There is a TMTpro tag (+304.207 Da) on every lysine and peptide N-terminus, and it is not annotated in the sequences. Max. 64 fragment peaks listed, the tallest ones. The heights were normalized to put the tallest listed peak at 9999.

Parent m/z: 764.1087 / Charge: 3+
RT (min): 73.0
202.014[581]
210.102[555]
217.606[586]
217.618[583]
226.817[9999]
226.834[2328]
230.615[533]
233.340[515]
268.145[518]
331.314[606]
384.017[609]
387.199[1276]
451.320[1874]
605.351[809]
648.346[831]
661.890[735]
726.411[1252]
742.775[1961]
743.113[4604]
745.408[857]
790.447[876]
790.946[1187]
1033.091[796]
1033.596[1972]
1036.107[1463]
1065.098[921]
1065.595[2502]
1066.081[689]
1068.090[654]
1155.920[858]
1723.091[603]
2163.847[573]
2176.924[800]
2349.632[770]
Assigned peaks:
- y1 +K, 451.32
- b3 +DVE, 648.35
- b5 2+ +KE, 605.35
- b6 2+ +L, 661.89
- b7 2+ +E, 726.41
- b8 2+ +Q, 790.45
- prec-CH4SO 3+, 742.78
- prec-CH4SO 3+ isotope, 743.11
- b8 2+ isotope, 790.95
Candidate: DVEKELEQLM(ox)K, probability 90%
Molecular formula: C82[13C]21H175N17[15N]6O31S | Monoisotopic mass: 2289.3072 Da | Precursor mass error: -1.3 ppm | Share of listed intensity explained: 31% | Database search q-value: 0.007 | Species: Bdellovibrio bacteriovorus

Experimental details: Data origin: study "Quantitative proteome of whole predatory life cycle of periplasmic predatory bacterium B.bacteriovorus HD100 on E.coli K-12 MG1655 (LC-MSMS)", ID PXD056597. The analysed material came from Bdellovibrio bacteriovorus HD100. Experimental condition: strain: HD100 and K-12 MG1655; material: cell pellet; genotype: wild type; medium: Ca/HEPES buffer. Digest: trypsin. The measurements were made on Orbitrap Fusion Lumos.